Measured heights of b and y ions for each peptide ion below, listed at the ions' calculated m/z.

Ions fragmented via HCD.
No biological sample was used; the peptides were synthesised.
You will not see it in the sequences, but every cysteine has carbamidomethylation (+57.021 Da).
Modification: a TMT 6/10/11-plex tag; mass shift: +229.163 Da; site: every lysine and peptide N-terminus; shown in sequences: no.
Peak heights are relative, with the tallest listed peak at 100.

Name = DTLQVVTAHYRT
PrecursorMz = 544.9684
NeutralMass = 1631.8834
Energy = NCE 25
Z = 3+
* (276.167, 4) = y2
* (288.648, 18) = y4^2
* (324.167, 14) = y5^2
* (345.197, 3) = b1
* (374.690, 42) = y6^2
* (424.225, 38) = y7^2
* (439.230, 21) = y3
* (446.245, 13) = b2
* (473.759, 16) = y8^2
* (537.788, 6) = y9^2
* (559.329, 42) = b3
* (576.289, 47) = y4
* (597.838, 13) = b9^2
* (647.326, 36) = y5
* (679.369, 3) = b10^2
* (687.387, 82) = b4
* (748.374, 100) = y6
* (786.456, 66) = b5
* (847.442, 35) = y7
* (885.524, 12) = b6
* (946.510, 12) = y8
* (986.572, 3) = b7
* (1057.609, 3) = b8

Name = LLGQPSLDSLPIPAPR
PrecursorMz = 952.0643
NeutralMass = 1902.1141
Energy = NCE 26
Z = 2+
* (175.119, 2) = y1
* (272.172, 8) = y2
* (343.209, 2) = y3
* (343.254, 49) = b1
* (440.262, 26) = y4
* (456.338, 46) = b2
* (513.360, 19) = b3
* (553.346, 1) = y5
* (641.418, 100) = b4
* (650.398, 19) = y6
* (738.471, 2) = b5
* (763.482, 4) = y7
* (780.941, 2) = y15^2
* (825.503, 3) = b6
* (850.515, 90) = y8
* (938.587, 6) = b7
* (965.541, 5) = y9
* (1053.614, 68) = b8
* (1078.625, 3) = y10
* (1140.646, 5) = b9
* (1165.658, 4) = y11
* (1253.730, 15) = b10
* (1262.710, 79) = y12
* (1447.790, 29) = y14
* (1463.867, 19) = b12
* (1560.874, 22) = y15
* (1631.957, 3) = b14

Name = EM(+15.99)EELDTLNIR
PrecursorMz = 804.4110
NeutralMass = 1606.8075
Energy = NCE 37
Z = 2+
* (175.119, 43) = y1
* (288.203, 8) = y2
* (359.213, 38) = b1
* (402.246, 5) = y3
* (506.248, 6) = b2
* (515.330, 8) = y4
* (616.378, 100) = y5
* (635.291, 4) = b3
* (731.405, 8) = y6
* (844.489, 13) = y7
* (877.417, 3) = b5
* (973.531, 13) = y8
* (992.444, 12) = b6
* (1093.492, 6) = b7
* (1102.574, 14) = y9
* (1320.619, 4) = b9
* (1433.703, 3) = b10

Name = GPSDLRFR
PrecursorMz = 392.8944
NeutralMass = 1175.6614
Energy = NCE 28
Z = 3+
* (175.119, 1) = y1
* (287.192, 2) = b1
* (296.190, 100) = y4^2
* (322.187, 2) = y2
* (586.303, 29) = b4

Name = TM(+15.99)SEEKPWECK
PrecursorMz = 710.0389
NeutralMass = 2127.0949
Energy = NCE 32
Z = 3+
* (331.218, 22) = b1
* (376.276, 15) = y1
* (474.744, 17) = y5^2
* (478.253, 6) = b2
* (536.306, 45) = y2
* (565.285, 3) = b3
* (590.818, 83) = b6^2
* (639.344, 5) = b7^2
* (653.373, 61) = y6^2
* (665.349, 28) = y3
* (694.328, 11) = b4
* (717.894, 37) = y7^2
* (732.384, 15) = b8^2
* (782.416, 20) = y8^2
* (796.905, 29) = b9^2
* (823.370, 20) = b5
* (825.932, 24) = y9^2
* (851.428, 14) = y4
* (876.920, 11) = b10^2
* (899.449, 14) = y10^2
* (948.481, 100) = y5
* (1180.628, 5) = b6
* (1752.834, 4) = b10

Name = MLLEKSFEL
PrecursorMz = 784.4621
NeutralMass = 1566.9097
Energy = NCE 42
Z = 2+
* (361.211, 100) = b1
* (474.295, 76) = b2
* (537.343, 15) = b5^2
* (580.859, 15) = b6^2
* (587.379, 42) = b3
* (654.393, 8) = b7^2
* (716.421, 42) = b4
* (718.915, 9) = b8^2
* (852.503, 17) = y5
* (981.545, 13) = y6
* (1094.630, 13) = y7
* (1207.714, 7) = y8